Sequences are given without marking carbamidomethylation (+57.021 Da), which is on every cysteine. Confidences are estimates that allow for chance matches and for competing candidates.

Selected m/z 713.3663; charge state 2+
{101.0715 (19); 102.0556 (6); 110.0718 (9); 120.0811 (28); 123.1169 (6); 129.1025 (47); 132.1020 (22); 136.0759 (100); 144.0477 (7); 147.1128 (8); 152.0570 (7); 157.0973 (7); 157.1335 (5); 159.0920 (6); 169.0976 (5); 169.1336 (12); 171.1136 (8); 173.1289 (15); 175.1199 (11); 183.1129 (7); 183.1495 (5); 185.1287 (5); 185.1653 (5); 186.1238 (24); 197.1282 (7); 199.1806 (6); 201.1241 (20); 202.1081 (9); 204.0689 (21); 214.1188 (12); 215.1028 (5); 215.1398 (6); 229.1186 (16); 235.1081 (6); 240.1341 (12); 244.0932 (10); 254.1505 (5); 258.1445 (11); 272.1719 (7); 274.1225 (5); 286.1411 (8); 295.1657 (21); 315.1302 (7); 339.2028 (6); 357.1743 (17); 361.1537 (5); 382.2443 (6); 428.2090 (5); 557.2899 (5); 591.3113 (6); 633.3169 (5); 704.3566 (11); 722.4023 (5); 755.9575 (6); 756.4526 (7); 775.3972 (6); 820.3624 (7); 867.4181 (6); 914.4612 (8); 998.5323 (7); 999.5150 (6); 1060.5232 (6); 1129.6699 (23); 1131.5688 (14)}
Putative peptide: LDQAFEKLN[+0.9840]AYL (0.95)
Protein: Uncharacterized protein (Esi_0176_0063, D8LGT3); Protein positions: 210-221; Taxon: Ectocarpus siliculosus; Precursor neutral mass: 1424.718 Da; Residues whose order the peaks leave open: L1-D2, F5-E6, K7-N9
Assigned peaks: 136.0759 -> imm(Y), 120.0811 -> imm(F), 132.1020 -> y1, 295.1657 -> y2, 201.1241 -> a2, 101.0715 -> imm(Q), 357.1743 -> b3, 229.1186 -> b2, 1131.5688 -> b10, 704.3566 -> parent-H2O++, 998.5323 -> y8, 315.1302 -> DQA internal, 1060.5232 -> b9, 102.0556 -> imm(E), 557.2899 -> b10-H2O++, 722.4023 -> y6, 428.2090 -> b4

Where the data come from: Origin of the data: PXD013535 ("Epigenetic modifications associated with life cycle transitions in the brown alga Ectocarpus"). Sample species: Ectocarpus siliculosus. Recorded for this sample: strain: Ec32; material: histones from isolated nuclei; extract: acid-extracted histones, SDS-PAGE gel band, protease digest. Cleaved with trypsin. These are HCD spectra acquired on Q Exactive HF-X.